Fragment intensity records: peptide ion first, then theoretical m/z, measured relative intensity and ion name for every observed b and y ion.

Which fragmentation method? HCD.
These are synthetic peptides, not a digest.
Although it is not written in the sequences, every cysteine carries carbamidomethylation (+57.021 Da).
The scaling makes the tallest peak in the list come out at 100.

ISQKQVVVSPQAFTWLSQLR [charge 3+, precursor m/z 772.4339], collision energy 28
175.1190, 16 [y1]
201.1234, 7 [b2]
288.2030, 18 [y2]
392.2398, 8 [b7^2+]
416.2616, 14 [y3]
441.7740, 4 [b8^2+]
452.2560, 6 [y7^2+]
457.2769, 5 [b4]
485.2900, 6 [b9^2+]
503.2936, 69 [y4]
525.7902, 4 [y8^2+]
585.3355, 10 [b5]
597.8457, 14 [b11^2+]
616.3777, 57 [y5]
625.3380, 6 [y10^2+]
633.3643, 15 [b12^2+]
673.8644, 100 [y11^2+]
684.4039, 40 [b6]
706.8984, 7 [b13^2+]
717.3804, 27 [y12^2+]
757.4223, 13 [b14^2+]
783.4723, 40 [b7]
802.4570, 73 [y6]
882.5407, 55 [b8]
903.5047, 77 [y7]
969.5728, 55 [b9]
1050.5731, 61 [y8]
1121.6102, 46 [y9]
1249.6688, 10 [y10]
1265.7212, 5 [b12]
1346.7216, 24 [y11]
1433.7535, 10 [y12]

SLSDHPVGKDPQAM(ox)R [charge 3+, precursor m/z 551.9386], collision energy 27
175.1190, 1 [y1]
201.1234, 24 [b2]
288.1554, 3 [b3]
309.6550, 52 [y5^2+]
367.1685, 7 [y6^2+]
393.1915, 7 [y3]
403.1823, 2 [b4]
431.2160, 1 [y7^2+]
459.7267, 6 [y8^2+]
461.2431, 1 [b9^2+]
509.2609, 3 [y9^2+]
518.7565, 34 [b10^2+]
521.2501, 8 [y4]
540.2413, 22 [b5]
557.7873, 55 [y10^2+]
567.2829, 2 [b11^2+]
618.3028, 47 [y5]
626.3168, 21 [y11^2+]
631.3122, 3 [b12^2+]
637.2940, 1 [b6]
666.8307, 1 [b13^2+]
683.8303, 8 [y12^2+]
727.3463, 100 [y13^2+]
733.3298, 10 [y6]
736.3624, 7 [b7]
740.3484, 1 [b14^2+]
793.3839, 3 [b8]
918.4462, 4 [y8]
921.4789, 7 [b9]
1036.5059, 17 [b10]
1114.5674, 3 [y10]

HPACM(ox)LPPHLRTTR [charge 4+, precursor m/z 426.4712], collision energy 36
175.1190, 30 [y1]
216.1380, 3 [y5^3+]
233.5970, 6 [b4^2+]
235.1190, 34 [b2]
276.1666, 17 [y2]
306.1561, 9 [b3]
326.5262, 2 [y8^3+]
377.2143, 2 [y3]
392.2328, 11 [y6^2+]
440.7592, 71 [y7^2+]
466.1867, 38 [b4]
489.2856, 100 [y8^2+]
545.8276, 6 [y9^2+]
613.2221, 15 [b5]
783.4584, 2 [y6]